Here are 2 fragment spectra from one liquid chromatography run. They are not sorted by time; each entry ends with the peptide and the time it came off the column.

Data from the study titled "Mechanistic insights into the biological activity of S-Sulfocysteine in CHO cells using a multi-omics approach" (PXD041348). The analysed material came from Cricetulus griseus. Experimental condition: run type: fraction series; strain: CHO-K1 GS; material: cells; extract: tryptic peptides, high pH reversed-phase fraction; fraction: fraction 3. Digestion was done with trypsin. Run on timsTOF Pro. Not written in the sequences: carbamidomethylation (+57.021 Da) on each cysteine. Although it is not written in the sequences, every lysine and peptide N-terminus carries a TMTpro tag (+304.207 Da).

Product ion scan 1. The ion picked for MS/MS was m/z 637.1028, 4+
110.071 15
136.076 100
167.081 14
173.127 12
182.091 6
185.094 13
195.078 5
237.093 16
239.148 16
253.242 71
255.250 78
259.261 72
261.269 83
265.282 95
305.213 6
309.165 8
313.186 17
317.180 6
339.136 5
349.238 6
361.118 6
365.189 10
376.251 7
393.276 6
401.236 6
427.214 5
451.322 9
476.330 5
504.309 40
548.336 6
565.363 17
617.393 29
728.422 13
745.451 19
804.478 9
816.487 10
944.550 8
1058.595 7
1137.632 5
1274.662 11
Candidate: AQIQAQNPSIEVAYYNK
Confidence: 99%
Competing matches: none close
Labelled peaks:
y1	451.322
y2	565.363
y3	728.422
b1	376.251
b2	504.309
b3	617.393
b4	745.451
b5	816.487
b6	944.550
b7	1058.595
y2-17	548.336
b8-18	1137.632
internal IQA	313.186
imm(Y)	136.076
intact tag	305.213
Recorded at 108.6 min

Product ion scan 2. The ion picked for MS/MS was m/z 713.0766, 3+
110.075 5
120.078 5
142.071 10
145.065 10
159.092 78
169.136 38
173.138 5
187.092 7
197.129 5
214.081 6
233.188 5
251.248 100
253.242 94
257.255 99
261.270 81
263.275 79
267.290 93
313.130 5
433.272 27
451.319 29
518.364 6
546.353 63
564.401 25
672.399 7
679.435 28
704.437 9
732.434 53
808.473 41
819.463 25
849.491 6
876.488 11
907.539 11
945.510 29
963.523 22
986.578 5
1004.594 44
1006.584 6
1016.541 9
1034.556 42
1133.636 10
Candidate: QIWSGSAVPVEDLK
Confidence: 99%
Competing matches: none close
Labelled peaks:
y1	451.319
y2	564.401
y3	679.435
y4	808.473
y5	907.539
y6	1004.594
b1	433.272
b2	546.353
b3	732.434
b4	819.463
b5	876.488
b6	963.523
b7	1034.556
b8	1133.636
y6-18	986.578
b6-18	945.510
b7-18	1016.541
a2	518.364
a3	704.437
internal VP	197.129
imm(W)	159.092
Recorded at 130.3 min